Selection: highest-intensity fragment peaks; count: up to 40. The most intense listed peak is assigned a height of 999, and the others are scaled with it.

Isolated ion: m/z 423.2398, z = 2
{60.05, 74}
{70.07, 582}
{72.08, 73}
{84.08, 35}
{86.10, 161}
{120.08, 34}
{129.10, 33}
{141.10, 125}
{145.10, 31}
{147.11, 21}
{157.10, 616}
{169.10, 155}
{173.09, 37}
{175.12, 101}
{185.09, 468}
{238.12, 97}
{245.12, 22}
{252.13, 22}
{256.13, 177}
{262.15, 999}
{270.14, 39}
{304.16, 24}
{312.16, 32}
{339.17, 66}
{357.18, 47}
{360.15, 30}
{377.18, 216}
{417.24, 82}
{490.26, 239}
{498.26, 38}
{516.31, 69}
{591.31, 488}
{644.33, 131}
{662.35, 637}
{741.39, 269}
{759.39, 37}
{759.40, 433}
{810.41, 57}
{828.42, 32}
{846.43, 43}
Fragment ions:
mz,ion
175.12,y1 +R
304.16,y2 +E
417.24,y3 +I
516.31,y4 +V
312.16,b3-H2O
60.05,imm(S)
72.08,imm(V)
86.10,imm(L/I)
Suggested sequence: ESIVIER
Posterior probability: 0.90
Modifications: none; Theoretical neutral mass: 844.4654 Da; Precursor error: -0.5 ppm; Explained intensity: 9%; Bond coverage: 4 of 6; Protein match: Alpha-mannosidase (BKM63_11310, A0A1J7CRE0); Protein positions: 702-708; Species: Flavobacterium johnsoniae; Precursor neutral mass: 844.465 Da

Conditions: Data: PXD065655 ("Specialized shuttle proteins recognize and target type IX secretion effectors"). Derived from Flavobacterium johnsoniae. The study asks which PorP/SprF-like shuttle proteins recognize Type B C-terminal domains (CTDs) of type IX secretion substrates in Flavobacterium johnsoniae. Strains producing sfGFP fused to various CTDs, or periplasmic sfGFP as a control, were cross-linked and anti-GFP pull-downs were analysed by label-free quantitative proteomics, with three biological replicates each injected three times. Conditions of this sample: strain: CJ1827 (streptomycin-resistant derivative of ATCC 17061); material: cell lysate; medium: Casitone Yeast Extract (CYE); extract: anti-GFP co-immunoprecipitation after DSSO cross-linking. Enzyme used for proteolysis: trypsin. The peptides were measured on Q Exactive Plus. Fragment m/z values are singly charged equivalents where a charge could be assigned, and as recorded otherwise.